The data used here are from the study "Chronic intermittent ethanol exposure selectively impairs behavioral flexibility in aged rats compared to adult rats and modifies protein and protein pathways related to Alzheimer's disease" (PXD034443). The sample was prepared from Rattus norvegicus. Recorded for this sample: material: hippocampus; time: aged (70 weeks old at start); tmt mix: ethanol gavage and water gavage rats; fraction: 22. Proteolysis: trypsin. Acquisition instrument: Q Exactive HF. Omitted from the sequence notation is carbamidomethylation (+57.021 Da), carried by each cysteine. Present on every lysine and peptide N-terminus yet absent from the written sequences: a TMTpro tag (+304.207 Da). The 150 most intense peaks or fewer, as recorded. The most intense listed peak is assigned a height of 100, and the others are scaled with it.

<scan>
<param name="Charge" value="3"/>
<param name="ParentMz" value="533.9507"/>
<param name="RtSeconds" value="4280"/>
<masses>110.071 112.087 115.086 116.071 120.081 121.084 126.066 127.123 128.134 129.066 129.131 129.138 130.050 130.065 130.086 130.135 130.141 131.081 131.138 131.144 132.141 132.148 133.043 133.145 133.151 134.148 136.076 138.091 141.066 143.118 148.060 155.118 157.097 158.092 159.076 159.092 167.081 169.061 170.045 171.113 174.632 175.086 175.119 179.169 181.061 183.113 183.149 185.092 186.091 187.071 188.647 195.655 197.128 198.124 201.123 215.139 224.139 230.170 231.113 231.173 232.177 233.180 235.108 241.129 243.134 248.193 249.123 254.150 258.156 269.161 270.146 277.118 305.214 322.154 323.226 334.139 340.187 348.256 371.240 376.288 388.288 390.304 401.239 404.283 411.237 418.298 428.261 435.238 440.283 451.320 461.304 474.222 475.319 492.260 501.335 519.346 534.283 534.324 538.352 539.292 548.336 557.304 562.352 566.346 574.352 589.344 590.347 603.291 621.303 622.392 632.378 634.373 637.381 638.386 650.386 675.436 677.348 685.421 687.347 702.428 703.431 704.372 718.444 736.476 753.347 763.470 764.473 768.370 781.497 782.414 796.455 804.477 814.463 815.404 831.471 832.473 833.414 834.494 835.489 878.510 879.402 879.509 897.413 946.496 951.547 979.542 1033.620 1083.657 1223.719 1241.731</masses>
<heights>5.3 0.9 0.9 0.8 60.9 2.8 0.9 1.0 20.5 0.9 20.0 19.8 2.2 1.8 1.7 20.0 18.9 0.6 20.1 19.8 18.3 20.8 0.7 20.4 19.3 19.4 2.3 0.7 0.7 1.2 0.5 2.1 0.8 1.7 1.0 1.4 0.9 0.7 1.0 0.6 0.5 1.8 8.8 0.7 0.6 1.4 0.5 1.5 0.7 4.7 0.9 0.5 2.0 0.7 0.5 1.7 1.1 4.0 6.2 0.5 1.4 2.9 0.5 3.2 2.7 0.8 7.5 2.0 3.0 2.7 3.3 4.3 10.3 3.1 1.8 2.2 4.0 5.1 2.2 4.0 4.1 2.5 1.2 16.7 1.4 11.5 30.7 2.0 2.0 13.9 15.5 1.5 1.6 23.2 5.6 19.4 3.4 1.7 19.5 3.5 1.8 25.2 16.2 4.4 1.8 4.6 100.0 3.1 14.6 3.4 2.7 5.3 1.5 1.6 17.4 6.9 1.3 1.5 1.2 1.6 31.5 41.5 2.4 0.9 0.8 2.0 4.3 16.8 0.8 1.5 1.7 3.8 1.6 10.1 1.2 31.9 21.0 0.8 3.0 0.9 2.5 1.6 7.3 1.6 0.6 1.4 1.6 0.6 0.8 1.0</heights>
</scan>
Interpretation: VGEIEFEGLM[+15.9949]R [firm]
PTMs: oxidation on M10
Theoretical neutral mass: 1598.8299 Da
Bond coverage: 10 of 10
Precursor neutral mass: 1598.830 Da
Order not shown by the fragments: none
Peaks accounted for:
- y1 +R, 175.119
- y2 +M[+15.9949], 322.154
- y3 +L, 435.238
- y4 +G, 492.260
- y5 +E, 621.303
- y6 +F, 768.370
- y7 +E, 897.413
- b1 +V, 404.283
- b2 +G, 461.304
- b3 +E, 590.347
- b4 +I, 703.431
- b5 +E, 832.473
- b6 +F, 979.542
- y1-NH3, 158.092
- y2-CH4SO, 258.156
- y3-CH4SO, 371.240
- y4-CH4SO, 428.261
- y5-CH4SO, 557.304
- y5-H2O, 603.291
- y6-CH4SO, 704.372
- y7-CH4SO, 833.414
- y7-H2O, 879.402
- y8-CH4SO, 946.496
- b4-H2O, 685.421
- b5-H2O, 814.463
- a1, 376.288
- a3, 562.352
- a4, 675.436
- a5, 804.477
- a6, 951.547
- int(GL-CO), 143.118
- int(GE-CO), 159.076
- int(GE-H2O), 169.061
- int(GL), 171.113
- int(GE), 187.071
- int(EI-CO), 215.139
- int(EI), 243.134
- int(EF-CO), 249.123
- int(EF), 277.118
- int(FEG), 334.139
- R-NH3 immonium, 112.087
- F immonium, 120.081
- whole tag, 305.214
- reporter, 127.123
- reporter, 128.134
- reporter, 129.131
- reporter, 129.138
- reporter, 130.135
- reporter, 130.141
- reporter, 131.138
- reporter, 131.144
- reporter, 132.141
- reporter, 132.148
- reporter, 133.145
- reporter, 133.151
- reporter, 134.148
- F immonium iso1, 121.084